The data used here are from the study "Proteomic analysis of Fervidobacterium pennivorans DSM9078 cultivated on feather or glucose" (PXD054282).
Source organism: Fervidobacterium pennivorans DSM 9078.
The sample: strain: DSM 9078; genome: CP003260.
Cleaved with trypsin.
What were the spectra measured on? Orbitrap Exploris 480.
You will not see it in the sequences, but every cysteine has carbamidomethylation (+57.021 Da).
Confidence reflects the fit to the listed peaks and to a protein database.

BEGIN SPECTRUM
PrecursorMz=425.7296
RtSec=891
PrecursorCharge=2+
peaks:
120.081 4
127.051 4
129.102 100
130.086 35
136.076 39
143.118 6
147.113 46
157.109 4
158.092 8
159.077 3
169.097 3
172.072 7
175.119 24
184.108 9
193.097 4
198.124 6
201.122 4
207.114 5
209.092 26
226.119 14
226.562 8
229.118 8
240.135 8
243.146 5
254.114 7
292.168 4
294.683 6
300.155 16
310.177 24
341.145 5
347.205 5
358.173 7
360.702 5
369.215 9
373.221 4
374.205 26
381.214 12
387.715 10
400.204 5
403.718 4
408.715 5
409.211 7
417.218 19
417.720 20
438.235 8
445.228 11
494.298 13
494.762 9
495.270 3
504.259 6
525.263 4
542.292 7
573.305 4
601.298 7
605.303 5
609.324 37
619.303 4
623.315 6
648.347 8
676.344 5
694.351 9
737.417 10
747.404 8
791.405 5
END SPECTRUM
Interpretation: RAFETAR, 0.90
Modified residues: none | Chemical formula: C36H59N13O11 | Monoisotopic mass: 849.4457 Da | Precursor mass error: -1.2 ppm | Share of listed intensity explained: 16% | Backbone bonds with an ion: 5 of 6 | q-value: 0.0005 | Protein match: Fructose-2,6-bisphosphatase (Ferpe_0167, H9U9X5) | Position in protein: 58-64
Ions assigned: 120.081 imm. F, 157.109 y1-H2O, 158.092 y1-NH3, 175.119 y1, 347.205 y3, 417.218 precursor-NH3++, 417.720 precursor-NH3++ isotope, 504.259 b4, 605.303 b5, 623.315 y5, 648.347 a6, 676.344 b6, 694.351 y6